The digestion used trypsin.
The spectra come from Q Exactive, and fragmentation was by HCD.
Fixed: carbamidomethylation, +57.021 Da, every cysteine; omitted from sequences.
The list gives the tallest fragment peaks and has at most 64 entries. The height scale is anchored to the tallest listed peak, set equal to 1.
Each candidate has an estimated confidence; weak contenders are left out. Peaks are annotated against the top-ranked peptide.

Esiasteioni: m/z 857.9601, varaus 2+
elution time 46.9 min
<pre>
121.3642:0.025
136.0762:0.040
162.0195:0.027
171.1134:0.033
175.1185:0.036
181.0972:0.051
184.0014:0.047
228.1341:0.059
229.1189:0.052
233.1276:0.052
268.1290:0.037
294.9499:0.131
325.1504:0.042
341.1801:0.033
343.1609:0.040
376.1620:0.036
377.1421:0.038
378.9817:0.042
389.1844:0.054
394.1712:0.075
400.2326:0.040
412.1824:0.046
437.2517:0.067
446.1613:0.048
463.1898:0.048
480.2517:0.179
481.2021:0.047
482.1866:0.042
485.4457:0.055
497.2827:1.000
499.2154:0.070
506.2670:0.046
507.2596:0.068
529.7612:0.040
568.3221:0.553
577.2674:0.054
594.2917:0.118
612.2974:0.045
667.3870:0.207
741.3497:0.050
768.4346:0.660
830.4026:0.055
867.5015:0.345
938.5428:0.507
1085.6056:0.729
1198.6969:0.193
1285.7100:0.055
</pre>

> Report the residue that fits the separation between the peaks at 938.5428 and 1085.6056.
Between the peaks lies a gap of 147.0628, matching phenylalanine (F), for which the residue mass is 147.0684.

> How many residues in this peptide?
Length: 18 residues.

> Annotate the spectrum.
497.2827: y5
1085.6056: y11
768.4346: y8
568.3221: y6
938.5428: y10
867.5015: y9
667.3870: y7
1198.6969: y12
480.2517: y5-17
499.2154: b6-18
830.4026: b9-18
1285.7100: y13
412.1824: b5-18
612.2974: b7-18
343.1609: int. SGPT
400.2326: y4
175.1185: y1
171.1134: int. AV

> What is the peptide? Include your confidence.
SSGPTSLFAVTVAPPGAR
Confidence: 0.99

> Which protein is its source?
Heterogeneous nuclear ribonucleoprotein U (HNRNPU, Q00839), residues 187 to 204.

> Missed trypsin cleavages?
The peptide contains none.

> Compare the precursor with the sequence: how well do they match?
The theoretical value, m/z 857.9598, yields a relative error of +0.4 ppm.

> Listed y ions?
y1, y4, y5, y6, y7, y8, y9, y10, y11, y12 and y13.